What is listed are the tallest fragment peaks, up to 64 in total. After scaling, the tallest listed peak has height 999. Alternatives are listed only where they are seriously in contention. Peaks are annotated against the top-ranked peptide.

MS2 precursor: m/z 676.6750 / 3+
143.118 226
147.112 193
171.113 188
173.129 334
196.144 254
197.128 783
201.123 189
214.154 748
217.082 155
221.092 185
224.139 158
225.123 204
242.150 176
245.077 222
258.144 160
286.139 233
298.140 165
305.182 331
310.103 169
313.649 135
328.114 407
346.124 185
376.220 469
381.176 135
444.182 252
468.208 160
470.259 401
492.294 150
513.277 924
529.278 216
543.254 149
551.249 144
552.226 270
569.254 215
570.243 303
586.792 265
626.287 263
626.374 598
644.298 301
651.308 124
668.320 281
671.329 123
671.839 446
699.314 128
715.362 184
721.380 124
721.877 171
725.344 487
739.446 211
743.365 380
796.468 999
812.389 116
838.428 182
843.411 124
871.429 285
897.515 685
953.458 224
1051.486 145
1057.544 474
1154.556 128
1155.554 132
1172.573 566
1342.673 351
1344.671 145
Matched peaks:
  143.118 GL-CO internal
  147.112 y1
  171.113 GL internal
  201.123 y2-NH3
  214.154 a2
  217.082 DT internal
  224.139 b2-H2O
  225.123 b2-NH3
  242.150 b2
  245.077 ED internal
  258.144 TVG internal
  286.139 GLD internal
  305.182 y3
  328.114 EDT-H2O internal
  346.124 EDT internal
  376.220 y4
  468.208 b4-H2O
  513.277 y5
  529.278 y10++
  569.254 b5-H2O
  570.243 b5-NH3
  586.792 y11++
  668.320 b6-H2O
  671.839 y13++
  715.362 a7
  721.380 y14++
  721.877 y14++ iso1
  725.344 b7-H2O
  739.446 y7
  743.365 b7
  796.468 y8
  838.428 b8-H2O
  897.515 y9
  953.458 b9-H2O
  1057.544 y10
  1154.556 y11-H2O
  1155.554 y11-NH3
  1172.573 y11
  1342.673 y13
Hits:
1. QIEDTVGLDC[Carbamidomethyl]TGIIHASAK (confidence 99%)
Calculated mass: 2026.9994 Da | Precursor mass error: +1.9 ppm | Backbone bonds with an ion: 13 of 18 | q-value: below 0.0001 | Taxon: Bdellovibrio bacteriovorus
Probable co-eluting peptide: RGDDVTVQVDQIM[Oxidation]FEEK, 3+, precursor 675.66. Ions: b4 444.182, b5 543.254, b6 644.298, y6 812.389, b8 871.429

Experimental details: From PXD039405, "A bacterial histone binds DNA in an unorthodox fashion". The sample: organism: Bdellovibrio bacteriovorus; material: cells; extract: whole cell extract; method: Q Exactive, HCD, 120 min gradient. The proteins had been digested by trypsin. Fragmentation by HCD.